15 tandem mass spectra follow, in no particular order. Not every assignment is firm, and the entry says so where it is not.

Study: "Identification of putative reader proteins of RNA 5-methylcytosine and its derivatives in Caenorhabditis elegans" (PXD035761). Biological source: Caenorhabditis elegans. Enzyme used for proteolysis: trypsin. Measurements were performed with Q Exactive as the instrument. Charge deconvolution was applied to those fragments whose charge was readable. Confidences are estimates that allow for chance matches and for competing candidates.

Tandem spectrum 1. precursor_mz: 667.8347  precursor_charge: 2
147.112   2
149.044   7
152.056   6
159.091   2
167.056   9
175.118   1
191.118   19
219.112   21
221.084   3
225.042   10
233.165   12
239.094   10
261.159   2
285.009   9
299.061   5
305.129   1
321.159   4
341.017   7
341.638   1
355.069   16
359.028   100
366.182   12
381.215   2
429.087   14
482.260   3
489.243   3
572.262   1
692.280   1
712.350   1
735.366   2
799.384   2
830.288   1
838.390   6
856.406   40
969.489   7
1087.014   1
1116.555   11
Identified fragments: 147.112 -> y1 +K, 381.215 -> y3 +SF, 482.260 -> y4 +T, 712.350 -> y6 +TE, 799.384 -> y7 +S, 856.406 -> y8 +G, 969.489 -> y9 +I, 1116.555 -> y10 +F, 219.112 -> b2 +AF, 366.182 -> b3 +F, 838.390 -> y8-H2O, 191.118 -> a2
Ranked matches:
  AFFIGSTETSFK: confident
Modifications: none
Explained intensity: 35%

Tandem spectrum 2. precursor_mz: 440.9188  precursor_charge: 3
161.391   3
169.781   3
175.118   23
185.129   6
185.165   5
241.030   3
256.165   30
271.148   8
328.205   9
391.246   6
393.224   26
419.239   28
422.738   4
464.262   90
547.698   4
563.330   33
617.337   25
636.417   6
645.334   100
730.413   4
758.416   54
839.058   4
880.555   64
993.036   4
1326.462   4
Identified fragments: 175.118 -> y1 +R, 393.224 -> y3 +FA, 464.262 -> y4 +A, 563.330 -> y5 +V, 419.239 -> b3 +RYV, 645.334 -> b5 +PE, 758.416 -> b6 +L, 391.246 -> a3, 617.337 -> a5
Ranked matches:
  RYVPELVAFAR: confident
Modifications: none
Explained intensity: 70%

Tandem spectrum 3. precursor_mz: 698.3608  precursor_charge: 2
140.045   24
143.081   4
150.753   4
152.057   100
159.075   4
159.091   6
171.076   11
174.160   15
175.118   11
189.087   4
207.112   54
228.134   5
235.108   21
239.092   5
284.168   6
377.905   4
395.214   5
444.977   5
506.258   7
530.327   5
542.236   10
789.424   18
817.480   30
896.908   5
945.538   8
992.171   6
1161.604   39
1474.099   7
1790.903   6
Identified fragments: 175.118 -> y1 +R, 530.327 -> y4 +ELL, 817.480 -> y7 +SSI, 945.538 -> y8 +Q, 1161.604 -> y10 +SE, 235.108 -> b2 +SF, 207.112 -> a2
Ranked matches:
  SFSEQSSIELLR: fairly confident
Modifications: none
Explained intensity: 39%

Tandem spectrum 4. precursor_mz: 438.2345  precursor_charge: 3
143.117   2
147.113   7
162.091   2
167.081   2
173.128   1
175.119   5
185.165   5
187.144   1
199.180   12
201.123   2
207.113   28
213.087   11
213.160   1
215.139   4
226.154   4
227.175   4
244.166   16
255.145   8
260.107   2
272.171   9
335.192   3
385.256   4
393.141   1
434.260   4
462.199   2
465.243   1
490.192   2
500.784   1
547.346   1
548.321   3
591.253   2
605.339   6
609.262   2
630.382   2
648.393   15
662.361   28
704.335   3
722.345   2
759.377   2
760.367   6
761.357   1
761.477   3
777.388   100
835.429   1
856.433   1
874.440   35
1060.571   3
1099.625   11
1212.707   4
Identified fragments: 147.113 -> y1 +K, 244.166 -> y2 +P, 226.154 -> y2-H2O, 1060.571 -> y9-H2O, 207.113 -> a2
Ranked matches:
  SFEQDHVLIPK: tentative

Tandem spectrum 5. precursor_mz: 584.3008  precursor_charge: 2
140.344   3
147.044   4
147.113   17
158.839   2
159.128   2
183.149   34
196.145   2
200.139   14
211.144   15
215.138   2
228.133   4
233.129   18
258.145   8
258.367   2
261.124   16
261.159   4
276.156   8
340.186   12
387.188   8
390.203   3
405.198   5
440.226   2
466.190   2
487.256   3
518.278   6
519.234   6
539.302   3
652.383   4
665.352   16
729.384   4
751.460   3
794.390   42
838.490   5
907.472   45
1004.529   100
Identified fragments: 147.113 -> y1 +K, 276.156 -> y2 +E, 405.198 -> y3 +E, 518.278 -> y4 +L, 665.352 -> y5 +F, 794.390 -> y6 +E, 907.472 -> y7 +L, 1004.529 -> y8 +P, 261.124 -> b2 +YP, 258.145 -> y2-H2O, 387.188 -> y3-H2O, 233.129 -> a2, 183.149 -> int PL-CO, 211.144 -> int PL, 261.159 -> int FL, 340.186 -> int PLE, 390.203 -> int LEF, 487.256 -> int PLEF, 729.384 -> int PLEFLE
Ranked matches:
  YPLEFLEEK: confident
Modifications: none
Explained intensity: 85%

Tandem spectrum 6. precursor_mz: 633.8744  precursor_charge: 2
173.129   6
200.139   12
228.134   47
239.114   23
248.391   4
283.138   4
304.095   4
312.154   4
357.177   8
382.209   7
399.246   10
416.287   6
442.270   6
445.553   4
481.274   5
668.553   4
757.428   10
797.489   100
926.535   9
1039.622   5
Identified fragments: 416.287 -> y4, 797.489 -> y8, 399.246 -> y8++, 926.535 -> y9 +E, 1039.622 -> y10 +L, 228.134 -> b3 +GGI, 200.139 -> a3, 283.138 -> int PNA, 382.209 -> int PNAV, 481.274 -> int PNAVV
Ranked matches:
  GGILEPNAVVGIK: fairly confident
Modifications: none
Explained intensity: 73%

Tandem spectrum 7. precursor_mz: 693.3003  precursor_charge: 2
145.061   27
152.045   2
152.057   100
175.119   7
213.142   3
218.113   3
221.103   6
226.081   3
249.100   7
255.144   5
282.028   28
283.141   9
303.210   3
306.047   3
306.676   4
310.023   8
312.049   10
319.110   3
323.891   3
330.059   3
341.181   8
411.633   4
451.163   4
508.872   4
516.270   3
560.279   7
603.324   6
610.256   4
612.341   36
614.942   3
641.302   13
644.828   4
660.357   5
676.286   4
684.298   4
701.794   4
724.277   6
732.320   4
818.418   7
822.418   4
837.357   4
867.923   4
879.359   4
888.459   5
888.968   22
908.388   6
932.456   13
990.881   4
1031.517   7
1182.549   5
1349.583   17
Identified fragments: 175.119 -> y1 +R, 724.277 -> y5, 837.357 -> y6 +I, 908.388 -> y7 +A, 249.100 -> b2 +[Gln->pyro-Glu]-QH, 221.103 -> a2, 684.298 -> p-H2O++
Ranked matches:
  [Gln->pyro-Glu]-QHTQAIEC[Carbamidomethyl]MER: fairly confident
Modifications: cyclisation to pyroglutamate on the N-terminus and carbamidomethylation on C8
Explained intensity: 9%

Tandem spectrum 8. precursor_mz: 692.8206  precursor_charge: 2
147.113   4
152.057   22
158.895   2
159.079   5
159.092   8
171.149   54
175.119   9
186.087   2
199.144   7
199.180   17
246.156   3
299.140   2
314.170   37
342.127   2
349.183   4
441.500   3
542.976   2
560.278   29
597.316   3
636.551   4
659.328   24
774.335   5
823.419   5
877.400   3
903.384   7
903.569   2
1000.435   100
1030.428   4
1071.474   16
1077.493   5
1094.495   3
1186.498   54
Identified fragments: 175.119 -> y1 +R, 349.183 -> y3 +SS, 774.335 -> y6 +DFY, 903.384 -> y7 +E, 1000.435 -> y8 +P, 1071.474 -> y9 +A, 1186.498 -> y10 +D, 199.144 -> b2 +VV, 314.170 -> b3 +D, 171.149 -> a2, 342.127 -> int PED
Ranked matches:
  VVDAPEDFYSSR: confident
Modifications: none
Explained intensity: 66%

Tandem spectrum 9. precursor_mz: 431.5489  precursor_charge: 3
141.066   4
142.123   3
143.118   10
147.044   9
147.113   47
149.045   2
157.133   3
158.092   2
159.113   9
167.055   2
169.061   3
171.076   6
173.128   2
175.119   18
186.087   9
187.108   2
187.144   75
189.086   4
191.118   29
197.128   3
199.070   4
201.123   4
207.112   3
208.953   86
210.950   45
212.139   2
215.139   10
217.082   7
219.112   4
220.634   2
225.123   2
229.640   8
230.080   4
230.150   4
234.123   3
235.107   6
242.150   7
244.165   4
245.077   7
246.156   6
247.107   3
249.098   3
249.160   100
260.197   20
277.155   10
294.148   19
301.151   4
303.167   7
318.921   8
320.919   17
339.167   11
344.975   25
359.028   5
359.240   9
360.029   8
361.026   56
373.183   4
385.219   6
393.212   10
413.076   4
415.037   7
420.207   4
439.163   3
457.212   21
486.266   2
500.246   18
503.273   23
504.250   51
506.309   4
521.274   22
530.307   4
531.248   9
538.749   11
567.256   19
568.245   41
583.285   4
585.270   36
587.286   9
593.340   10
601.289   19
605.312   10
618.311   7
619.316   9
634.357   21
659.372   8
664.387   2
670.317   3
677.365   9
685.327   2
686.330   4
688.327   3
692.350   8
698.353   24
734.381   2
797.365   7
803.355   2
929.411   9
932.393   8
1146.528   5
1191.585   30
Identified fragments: 147.113 -> y1 +K, 260.197 -> y2 +L, 605.312 -> y5 +TDE, 692.350 -> y6 +S, 1191.585 -> y10, 217.082 -> b2 +TD, 373.183 -> b3 +R, 486.266 -> b4 +I, 601.289 -> b5 +D, 301.151 -> b5++, 688.327 -> b6 +S, 1146.528 -> b10, 587.286 -> y10-H2O++, 199.070 -> b2-H2O, 583.285 -> b5-H2O, 670.317 -> b6-H2O, 189.086 -> a2
Ranked matches:
  TDRIDSTDELK: fairly confident
Modifications: none
Explained intensity: 14%

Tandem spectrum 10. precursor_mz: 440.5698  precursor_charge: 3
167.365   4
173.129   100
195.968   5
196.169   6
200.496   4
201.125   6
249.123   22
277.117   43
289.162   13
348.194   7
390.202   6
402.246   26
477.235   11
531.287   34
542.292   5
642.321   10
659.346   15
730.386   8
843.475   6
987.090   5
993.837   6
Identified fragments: 289.162 -> y2 +NR, 402.246 -> y3 +L, 531.287 -> y4 +E, 659.346 -> y5 +Q, 730.386 -> y6 +A, 843.475 -> y7 +I, 201.125 -> b2 +SI, 348.194 -> b3 +F, 477.235 -> b4 +E, 642.321 -> y5-NH3, 173.129 -> a2, 249.123 -> int FE-CO, 277.117 -> int FE, 390.202 -> int IFE
Ranked matches:
  SIFEIAQELNR: confident
Modifications: none
Explained intensity: 90%

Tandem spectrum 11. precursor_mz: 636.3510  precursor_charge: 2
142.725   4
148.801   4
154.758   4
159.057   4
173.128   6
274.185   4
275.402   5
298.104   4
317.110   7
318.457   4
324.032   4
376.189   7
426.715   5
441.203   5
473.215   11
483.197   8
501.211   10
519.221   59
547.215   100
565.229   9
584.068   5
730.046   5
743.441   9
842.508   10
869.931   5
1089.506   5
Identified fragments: 274.185 -> y2 +VR, 743.441 -> y6, 842.508 -> y7 +V, 317.110 -> b3 +SDN
Ranked matches:
  SDNLVQVIEVR: fairly confident
Modifications: none
Explained intensity: 10%

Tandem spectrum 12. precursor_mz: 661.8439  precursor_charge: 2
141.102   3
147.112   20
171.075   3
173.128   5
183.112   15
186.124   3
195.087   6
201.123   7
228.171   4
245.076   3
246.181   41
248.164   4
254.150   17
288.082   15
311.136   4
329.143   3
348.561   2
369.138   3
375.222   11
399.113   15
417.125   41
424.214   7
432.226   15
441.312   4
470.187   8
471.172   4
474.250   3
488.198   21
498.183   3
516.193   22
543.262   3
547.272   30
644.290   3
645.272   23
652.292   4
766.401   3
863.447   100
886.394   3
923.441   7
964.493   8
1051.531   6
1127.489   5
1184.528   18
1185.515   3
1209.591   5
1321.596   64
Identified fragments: 147.112 -> y1 +K, 246.181 -> y2 +V, 766.401 -> y8, 863.447 -> y9 +P, 432.226 -> y9++, 964.493 -> y10 +T, 1051.531 -> y11 +S, 1209.591 -> y13 +SA, 201.123 -> b2 +LS, 228.171 -> y2-H2O, 183.112 -> b2-H2O, 254.150 -> b3-H2O, 173.128 -> a2
Ranked matches:
  LSASTPSASSTSVK: confident
Modifications: none
Explained intensity: 41%

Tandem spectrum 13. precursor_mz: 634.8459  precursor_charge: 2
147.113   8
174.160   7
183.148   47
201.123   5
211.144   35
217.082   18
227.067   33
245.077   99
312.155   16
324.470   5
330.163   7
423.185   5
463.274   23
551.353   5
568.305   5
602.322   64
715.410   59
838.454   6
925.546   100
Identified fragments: 147.113 -> y1 +K, 602.322 -> y6, 715.410 -> y7 +I, 925.546 -> y9 +PL, 463.274 -> y9++, 245.077 -> b2 +ED, 227.067 -> b2-H2O, 423.185 -> b4-H2O, 217.082 -> a2, 183.148 -> int PL-CO, 211.144 -> int PL, 312.155 -> int DVP, 551.353 -> int PLIGGL
Ranked matches:
  EDVPLIGGLNNK: fairly confident
Modifications: none
Explained intensity: 93%

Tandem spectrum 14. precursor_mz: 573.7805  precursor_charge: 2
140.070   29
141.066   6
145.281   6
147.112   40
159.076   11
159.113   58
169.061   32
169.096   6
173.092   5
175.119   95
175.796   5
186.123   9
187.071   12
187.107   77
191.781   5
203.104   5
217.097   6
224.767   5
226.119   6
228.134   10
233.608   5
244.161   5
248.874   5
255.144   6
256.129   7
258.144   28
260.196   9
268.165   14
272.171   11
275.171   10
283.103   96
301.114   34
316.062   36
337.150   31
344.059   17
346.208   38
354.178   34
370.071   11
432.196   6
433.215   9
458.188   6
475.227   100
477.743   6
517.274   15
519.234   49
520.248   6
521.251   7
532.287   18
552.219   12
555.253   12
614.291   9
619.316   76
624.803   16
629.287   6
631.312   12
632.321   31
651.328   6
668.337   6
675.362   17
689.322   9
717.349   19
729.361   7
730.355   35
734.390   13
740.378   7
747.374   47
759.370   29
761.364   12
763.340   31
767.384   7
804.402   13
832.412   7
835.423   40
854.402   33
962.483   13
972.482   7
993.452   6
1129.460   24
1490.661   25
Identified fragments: 147.112 -> y1 +K, 275.171 -> y2 +Q, 346.208 -> y3 +A, 532.287 -> y4 +W, 619.316 -> y5 +S, 747.374 -> y6 +Q, 187.071 -> b2 +EG, 301.114 -> b3 +N, 258.144 -> y2-NH3, 729.361 -> y6-H2O, 730.355 -> y6-NH3, 169.061 -> b2-H2O, 283.103 -> b3-H2O, 159.076 -> a2
Ranked matches:
  EGNVQSWAQK: confident
Modifications: none
Explained intensity: 30%

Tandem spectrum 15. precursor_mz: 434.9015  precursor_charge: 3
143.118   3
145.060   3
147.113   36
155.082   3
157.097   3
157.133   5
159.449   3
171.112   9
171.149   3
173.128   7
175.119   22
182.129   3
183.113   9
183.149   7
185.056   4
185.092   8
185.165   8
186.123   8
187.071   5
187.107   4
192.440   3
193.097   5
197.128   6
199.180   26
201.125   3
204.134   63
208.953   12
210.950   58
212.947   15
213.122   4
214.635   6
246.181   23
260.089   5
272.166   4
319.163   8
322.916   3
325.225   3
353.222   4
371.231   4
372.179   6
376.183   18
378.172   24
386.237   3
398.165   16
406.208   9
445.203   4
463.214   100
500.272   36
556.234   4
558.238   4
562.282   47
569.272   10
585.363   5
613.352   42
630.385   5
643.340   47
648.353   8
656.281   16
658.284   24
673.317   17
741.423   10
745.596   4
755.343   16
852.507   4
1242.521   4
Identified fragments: 147.113 -> y1 +K, 204.134 -> y2 +G, 319.163 -> y3 +D, 376.183 -> y4 +G, 463.214 -> y5 +S, 562.282 -> y6 +V, 371.231 -> b3 +KIE, 500.272 -> b4 +E, 613.352 -> b5 +I, 186.123 -> y2-H2O, 187.107 -> y2-NH3, 445.203 -> y5-H2O, 673.317 -> y7-NH3, 353.222 -> b3-H2O, 585.363 -> a5, 145.060 -> int SG, 260.089 -> int SGD, 372.179 -> int IEE
Ranked matches:
  KIEEIQVSGDGK: confident
Modifications: none
Explained intensity: 46%